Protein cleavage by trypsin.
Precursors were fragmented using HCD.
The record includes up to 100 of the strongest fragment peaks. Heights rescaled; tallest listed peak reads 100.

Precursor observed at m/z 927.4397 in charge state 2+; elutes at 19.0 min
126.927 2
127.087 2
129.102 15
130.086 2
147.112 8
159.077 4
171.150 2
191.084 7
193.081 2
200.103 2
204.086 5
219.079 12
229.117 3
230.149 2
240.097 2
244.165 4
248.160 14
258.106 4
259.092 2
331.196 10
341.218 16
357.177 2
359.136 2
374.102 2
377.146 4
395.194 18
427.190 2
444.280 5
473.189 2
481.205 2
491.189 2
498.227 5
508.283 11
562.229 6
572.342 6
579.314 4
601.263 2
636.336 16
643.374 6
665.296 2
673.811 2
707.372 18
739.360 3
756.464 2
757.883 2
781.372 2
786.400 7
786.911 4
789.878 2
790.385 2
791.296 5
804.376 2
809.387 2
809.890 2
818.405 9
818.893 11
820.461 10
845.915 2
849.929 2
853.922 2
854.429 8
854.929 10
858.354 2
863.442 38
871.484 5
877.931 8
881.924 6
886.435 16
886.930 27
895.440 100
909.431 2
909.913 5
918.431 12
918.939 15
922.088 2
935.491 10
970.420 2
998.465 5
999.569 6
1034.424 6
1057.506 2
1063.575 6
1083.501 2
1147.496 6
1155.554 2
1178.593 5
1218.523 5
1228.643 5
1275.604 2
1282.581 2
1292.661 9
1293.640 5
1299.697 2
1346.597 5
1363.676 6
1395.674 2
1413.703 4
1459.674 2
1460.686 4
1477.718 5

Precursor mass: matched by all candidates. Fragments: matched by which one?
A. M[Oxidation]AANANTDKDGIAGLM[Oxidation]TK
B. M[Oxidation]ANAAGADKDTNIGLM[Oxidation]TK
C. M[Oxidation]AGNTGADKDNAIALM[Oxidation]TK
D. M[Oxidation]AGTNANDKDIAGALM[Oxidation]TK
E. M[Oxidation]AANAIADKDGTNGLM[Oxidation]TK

M[Oxidation]AGTNANDKDIAGALM[Oxidation]TK (D).

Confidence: 99%
Ions assigned:
129.102,y1-H2O
130.086,y1-NH3
147.112,y1
191.084,a2
200.103,int. AGA
219.079,b2
230.149,y2-H2O
248.160,y2
331.196,y3-CH4SO
357.177,int. DIAG
359.136,b4-H2O
377.146,b4
395.194,y3
427.190,b5-CH4SO
444.280,y4-CH4SO
473.189,b5-H2O
491.189,b5
498.227,b6-CH4SO
508.283,y4
562.229,b6
572.342,y6-CH4SO
579.314,y5
601.263,b12-NH3²⁺
636.336,y6
643.374,y7-CH4SO
665.296,b14-NH3²⁺
673.811,b14²⁺
707.372,y7
739.360,y14²⁺
781.372,y15-NH3²⁺
786.400,y16-CH4SO²⁺
789.878,y15²⁺
790.385,y15²⁺+i
791.296,b8
809.387,y16-H2O²⁺
809.890,y16-NH3²⁺
818.405,y16²⁺
820.461,y8
853.922,y17²⁺
871.484,y9-CH4SO
895.440,parent-CH4SO²⁺
918.431,parent-H2O²⁺
918.939,parent-NH3²⁺
935.491,y9
970.420,b10-CH4SO
1034.424,b10
1063.575,y10
1083.501,b11-CH4SO
1147.496,b11
1178.593,y11
1218.523,b12
1228.643,y12-CH4SO
1275.604,y12-NH3
1292.661,y12
1346.597,b14
1363.676,y13
1395.674,b15-CH4SO
1459.674,b15
1460.686,y14-NH3
1477.718,y14